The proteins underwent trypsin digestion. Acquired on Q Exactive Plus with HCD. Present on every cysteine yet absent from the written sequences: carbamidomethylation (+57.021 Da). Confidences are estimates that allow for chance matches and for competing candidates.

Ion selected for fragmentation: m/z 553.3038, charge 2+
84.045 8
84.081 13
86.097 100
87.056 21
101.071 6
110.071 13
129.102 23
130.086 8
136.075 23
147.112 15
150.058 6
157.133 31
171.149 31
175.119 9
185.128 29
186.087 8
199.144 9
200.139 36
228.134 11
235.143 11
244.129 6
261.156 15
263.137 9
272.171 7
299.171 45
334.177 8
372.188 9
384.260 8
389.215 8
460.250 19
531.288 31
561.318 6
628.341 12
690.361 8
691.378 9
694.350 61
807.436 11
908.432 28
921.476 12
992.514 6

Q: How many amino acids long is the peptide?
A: Residues: 10.

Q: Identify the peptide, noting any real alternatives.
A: LANIYAAQNK, probability 99%

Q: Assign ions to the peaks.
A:
- y1, 147.112
- y2, 261.156
- y3, 389.215
- y4, 460.250
- y5, 531.288
- y6, 694.350
- y7, 807.436
- y8, 921.476
- y9, 992.514
- b2, 185.128
- b3, 299.171
- y1-H2O, 129.102
- y1-NH3, 130.086
- y2-NH3, 244.129
- y3-NH3, 372.188
- b6-H2O, 628.341
- a2, 157.133
- internal AN, 186.087
- internal NI-CO, 200.139
- internal NI, 228.134
- Q-NH3 immonium, 84.045
- K-NH3 immonium, 84.081
- L/I immonium, 86.097
- N immonium, 87.056
- Q immonium, 101.071
- Y immonium, 136.075

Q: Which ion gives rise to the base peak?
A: m/z 86.097 corresponds to L/I immonium, i.e. the immonium ion of leucine or isoleucine.

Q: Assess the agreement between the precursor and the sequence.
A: The calculated value is m/z 553.3037, and the resulting error is +0.3 ppm.